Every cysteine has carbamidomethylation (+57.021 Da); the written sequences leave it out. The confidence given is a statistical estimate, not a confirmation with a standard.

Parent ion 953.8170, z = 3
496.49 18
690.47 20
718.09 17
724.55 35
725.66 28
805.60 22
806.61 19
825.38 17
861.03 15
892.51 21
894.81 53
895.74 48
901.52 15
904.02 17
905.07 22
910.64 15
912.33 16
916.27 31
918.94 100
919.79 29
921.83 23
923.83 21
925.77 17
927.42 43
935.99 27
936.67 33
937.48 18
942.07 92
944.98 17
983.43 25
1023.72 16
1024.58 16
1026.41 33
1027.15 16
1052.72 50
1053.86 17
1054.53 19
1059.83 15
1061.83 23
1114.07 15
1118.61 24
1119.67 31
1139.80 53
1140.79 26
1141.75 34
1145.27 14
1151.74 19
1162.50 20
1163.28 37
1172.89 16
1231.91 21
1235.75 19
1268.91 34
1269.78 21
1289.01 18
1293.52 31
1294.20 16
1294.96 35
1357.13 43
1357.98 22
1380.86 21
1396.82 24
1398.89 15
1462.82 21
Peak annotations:
m/z 918.94: y17++
m/z 1139.80: y11
m/z 894.81: y8
m/z 1052.72: y10
m/z 1357.13: b25++
m/z 724.55: y6
m/z 1268.91: y12
m/z 1026.41: y19++
m/z 916.27: y25+++
m/z 1293.52: y24++
m/z 1140.79: y11 M+1
m/z 1118.61: y21++
m/z 1396.82: y13
m/z 1061.83: y20++
m/z 1231.91: b23++
m/z 1462.82: b13
m/z 1269.78: y12 M+1
m/z 1162.50: y22++
m/z 1235.75: y23++
m/z 496.49: y4
m/z 1053.86: y10 M+1
m/z 904.02: b16++
m/z 1023.72: b9
Candidates, best first: {"ICDFSNASKPQTIQESTGGIVEVLHK isolated at M+1": 0.55, "ICDFSNASKPQ[Deamidated]TIQESTGGIVEVLHK": 0.15, "ICDFSNASKPQTIQ[Deamidated]ESTGGIVEVLHK": 0.10, "ICDFSN[Deamidated]ASKPQTIQESTGGIVEVLHK": 0.05}

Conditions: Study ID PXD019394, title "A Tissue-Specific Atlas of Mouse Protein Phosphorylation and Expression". Sample: Mus musculus. Part of a tissue atlas of mouse protein expression and phosphorylation across nine tissues. These runs hold brain protein expression profiled by GeLC-MS, with 12 gel slices, and testis phosphoproteome profiled by SCX fractionation and IMAC enrichment, with 12 fractions each injected twice. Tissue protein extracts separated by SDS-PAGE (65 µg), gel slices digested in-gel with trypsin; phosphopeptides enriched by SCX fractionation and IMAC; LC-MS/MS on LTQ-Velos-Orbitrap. Conditions of this sample: run type: fraction series; material: brain; extract: whole proteome, in-gel tryptic digest; fraction: 9. Cleavage enzyme: trypsin. Method used for fragmentation: CID. MS2 resolution: low (0.5 m/z tolerance).